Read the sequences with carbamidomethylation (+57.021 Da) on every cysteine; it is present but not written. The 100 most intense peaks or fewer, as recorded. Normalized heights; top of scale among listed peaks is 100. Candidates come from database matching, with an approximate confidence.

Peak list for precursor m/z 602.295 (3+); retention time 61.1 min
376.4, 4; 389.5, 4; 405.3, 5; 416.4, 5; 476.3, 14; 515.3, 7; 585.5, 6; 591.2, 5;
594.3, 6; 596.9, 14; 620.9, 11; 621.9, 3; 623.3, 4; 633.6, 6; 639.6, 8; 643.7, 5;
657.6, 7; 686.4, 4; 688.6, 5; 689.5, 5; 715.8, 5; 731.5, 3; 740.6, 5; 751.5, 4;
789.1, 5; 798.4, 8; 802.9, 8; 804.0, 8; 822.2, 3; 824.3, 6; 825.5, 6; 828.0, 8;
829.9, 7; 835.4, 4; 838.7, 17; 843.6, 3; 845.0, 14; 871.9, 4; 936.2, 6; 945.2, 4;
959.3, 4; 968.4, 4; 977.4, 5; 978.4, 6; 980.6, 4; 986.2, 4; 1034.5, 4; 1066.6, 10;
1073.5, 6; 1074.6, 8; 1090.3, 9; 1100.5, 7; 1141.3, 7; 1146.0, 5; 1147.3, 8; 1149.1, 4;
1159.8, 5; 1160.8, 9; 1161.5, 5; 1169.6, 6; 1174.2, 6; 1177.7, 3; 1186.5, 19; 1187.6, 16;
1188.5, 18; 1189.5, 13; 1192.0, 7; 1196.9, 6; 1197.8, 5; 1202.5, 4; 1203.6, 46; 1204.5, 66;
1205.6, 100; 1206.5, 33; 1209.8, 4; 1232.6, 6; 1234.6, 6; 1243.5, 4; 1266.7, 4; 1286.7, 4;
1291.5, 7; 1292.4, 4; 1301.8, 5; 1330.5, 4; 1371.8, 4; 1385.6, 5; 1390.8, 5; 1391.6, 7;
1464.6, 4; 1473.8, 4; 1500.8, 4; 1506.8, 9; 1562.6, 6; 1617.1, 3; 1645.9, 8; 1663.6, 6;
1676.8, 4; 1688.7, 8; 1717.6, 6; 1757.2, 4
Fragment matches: 405.3 [c4] | 476.3 [c5 +A] | 591.2 [c6 +D] | 1066.6 [c10] | 1234.6 [c12 +AP]
Peptide matches:
- TQSAADVM(ox)TQAPGVVDAK (high, 85%)
Calculated monoisotopic mass: 1803.8673 Da | Bonds covered: 5 of 17 | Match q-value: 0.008

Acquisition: Digestion protease: trypsin. These are ETD spectra acquired on LTQ Orbitrap Velos. Fragment tolerance: 0.5 m/z.